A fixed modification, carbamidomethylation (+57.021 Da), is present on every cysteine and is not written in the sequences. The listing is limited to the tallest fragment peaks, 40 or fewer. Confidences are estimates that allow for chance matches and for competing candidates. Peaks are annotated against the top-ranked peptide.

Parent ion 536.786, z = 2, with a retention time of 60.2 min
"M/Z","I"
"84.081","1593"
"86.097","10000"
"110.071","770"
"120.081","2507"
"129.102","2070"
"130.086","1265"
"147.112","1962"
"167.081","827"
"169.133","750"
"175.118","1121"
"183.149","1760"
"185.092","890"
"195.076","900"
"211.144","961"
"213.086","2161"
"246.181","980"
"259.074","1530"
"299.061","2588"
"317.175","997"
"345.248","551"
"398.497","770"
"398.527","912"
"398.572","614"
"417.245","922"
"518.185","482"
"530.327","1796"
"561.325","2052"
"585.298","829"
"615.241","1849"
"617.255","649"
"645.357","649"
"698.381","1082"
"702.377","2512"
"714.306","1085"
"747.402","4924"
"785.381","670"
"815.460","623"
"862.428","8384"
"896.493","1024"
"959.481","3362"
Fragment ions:
86.097  immonium L/I
862.428  y7
747.402  y6
959.481  y8
213.086  int(PD)
129.102  y1-H2O
561.325  y5
147.112  y1
615.241  int(PDWTD)
183.149  a2
84.081  immonium K-NH3
130.086  y1-NH3
714.306  int(PDWTDV)
246.181  y2
211.144  b2
185.092  int(PD-CO)
345.248  y3
518.185  int(DWTD)
ID: LPDWTDVVK - confident
Modifications: none
Calculated mass: 1071.5601 Da
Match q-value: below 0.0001

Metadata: The biological source of the sample is Schistosoma mansoni. Sample conditions: material: esophageal fragment of adult worm; time: adult, 45 days after mouse infection. Peptides were produced with trypsin as the protease. Tandem mass spectra were obtained on Q Exactive HF.